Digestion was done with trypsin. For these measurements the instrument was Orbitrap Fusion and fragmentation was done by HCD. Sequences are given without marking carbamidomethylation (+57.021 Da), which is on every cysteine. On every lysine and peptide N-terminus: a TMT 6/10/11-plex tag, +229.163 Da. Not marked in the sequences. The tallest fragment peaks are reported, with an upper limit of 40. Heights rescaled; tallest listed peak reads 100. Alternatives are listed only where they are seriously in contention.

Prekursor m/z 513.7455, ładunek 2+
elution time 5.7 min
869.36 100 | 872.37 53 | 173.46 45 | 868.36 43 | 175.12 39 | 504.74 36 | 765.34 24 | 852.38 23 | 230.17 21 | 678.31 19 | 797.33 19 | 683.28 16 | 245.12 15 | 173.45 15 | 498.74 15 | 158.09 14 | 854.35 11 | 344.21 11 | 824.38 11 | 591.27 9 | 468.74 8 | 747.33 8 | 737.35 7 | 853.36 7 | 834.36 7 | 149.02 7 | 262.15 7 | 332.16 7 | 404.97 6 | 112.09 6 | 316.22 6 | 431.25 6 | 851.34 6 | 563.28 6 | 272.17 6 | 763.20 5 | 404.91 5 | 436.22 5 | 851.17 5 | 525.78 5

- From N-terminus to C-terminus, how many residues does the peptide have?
  Peptide length = 7 residues.

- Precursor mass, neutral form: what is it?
  The m/z less the proton mass (1.00728), all multiplied by 2, is 1025.476 Da.

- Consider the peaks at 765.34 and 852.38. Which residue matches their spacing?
  The peaks are 87.04 apart, matching serine (S) with residue mass 87.03.

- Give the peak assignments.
  175.12  y1 +R
262.15  y2 +S
436.22  y4 +SS
683.28  y6 +SC
344.21  b1 +N
431.25  b2 +S
591.27  b3 +C
678.31  b4 +S
765.34  b5 +S
852.38  b6 +S
158.09  y1-NH3
245.12  y2-NH3
332.16  y3-NH3
747.33  b5-H2O
834.36  b6-H2O
316.22  a1
563.28  a3
737.35  a5
824.38  a6
504.74  precursor-H2O^2
112.09  imm. R-NH3
230.17  intact tag

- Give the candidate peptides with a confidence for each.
  NSCSSSR
Confidence: 99%